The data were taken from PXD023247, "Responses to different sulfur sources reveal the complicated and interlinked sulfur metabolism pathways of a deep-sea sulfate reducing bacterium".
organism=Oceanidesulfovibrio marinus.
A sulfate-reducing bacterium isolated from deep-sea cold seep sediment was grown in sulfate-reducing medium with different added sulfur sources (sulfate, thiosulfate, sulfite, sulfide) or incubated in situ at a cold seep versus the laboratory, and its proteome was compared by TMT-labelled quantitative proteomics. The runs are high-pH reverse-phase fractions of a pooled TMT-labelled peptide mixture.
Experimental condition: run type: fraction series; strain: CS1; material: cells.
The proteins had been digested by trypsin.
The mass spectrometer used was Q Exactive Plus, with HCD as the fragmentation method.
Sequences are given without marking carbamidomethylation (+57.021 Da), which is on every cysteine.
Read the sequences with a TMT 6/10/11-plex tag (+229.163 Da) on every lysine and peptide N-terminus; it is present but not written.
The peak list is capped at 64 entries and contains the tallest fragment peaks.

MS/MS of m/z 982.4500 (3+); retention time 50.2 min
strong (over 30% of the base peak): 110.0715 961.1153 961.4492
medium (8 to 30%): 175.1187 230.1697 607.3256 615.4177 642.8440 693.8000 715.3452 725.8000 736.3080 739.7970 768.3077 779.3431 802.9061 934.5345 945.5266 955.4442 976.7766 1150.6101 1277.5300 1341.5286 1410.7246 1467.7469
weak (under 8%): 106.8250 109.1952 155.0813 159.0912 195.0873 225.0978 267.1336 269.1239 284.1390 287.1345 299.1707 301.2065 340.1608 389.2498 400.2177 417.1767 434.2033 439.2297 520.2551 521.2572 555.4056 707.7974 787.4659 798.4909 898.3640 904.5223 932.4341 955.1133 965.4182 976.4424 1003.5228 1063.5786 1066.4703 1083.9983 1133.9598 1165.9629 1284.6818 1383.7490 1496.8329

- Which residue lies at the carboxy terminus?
  R, that is, arginine.

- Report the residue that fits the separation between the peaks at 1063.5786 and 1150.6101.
  Measured gap 87.0315 versus residue mass 87.0320: a match to serine (S).

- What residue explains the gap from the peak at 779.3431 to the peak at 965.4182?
  Gap 186.0751: tryptophan (W), residue mass 186.0793.

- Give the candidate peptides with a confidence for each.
  AM(ox)ESDWTCDHGPYSEFGDLLTLR (confidence 99%)

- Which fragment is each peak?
  - y1, 175.1187
- y3, 389.2498
- y5, 615.4177
- y7, 787.4659
- y8, 934.5345
- y9, 1063.5786
- y10, 1150.6101
- y12, 1410.7246
- y13, 1467.7469
- y14^2+, 802.9061
- y18^2+, 1083.9983
- b1, 301.2065
- b5, 779.3431
- b6, 965.4182
- b7, 1066.4703
- b9, 1341.5286
- b10^2+, 739.7970
- b11^2+, 768.3077
- b13^2+, 898.3640
- b18^2+, 1165.9629
- b5-CH4SO, 715.3452
- b9-CH4SO, 1277.5300
- parent-CH4SO^3+, 961.1153
- parent-H2O^3+, 976.4424
- parent-NH3^3+, 976.7766
- GP internal, 155.0813
- HG internal, 195.0873
- immonium H, 110.0715
- immonium W, 159.0912
- intact tag, 230.1697
- parent-CH4SO^3+ isotope, 961.4492

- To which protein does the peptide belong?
  2Fe-2S iron-sulfur cluster binding domain-containing protein (E8L03_11880, A0ABX6NH41), residues 479 to 501 (not unique: other genes encoding it, 1).

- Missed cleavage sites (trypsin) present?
  No missed sites.

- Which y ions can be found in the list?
  y1, y3, y5, y7, y8, y9, y10, y12, y13, y14 and y18.

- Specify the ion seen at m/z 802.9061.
  Identity of m/z 802.9061: y14^2+ - the last 14 residues (HGPYSEFGDLLTLR), charge 2+.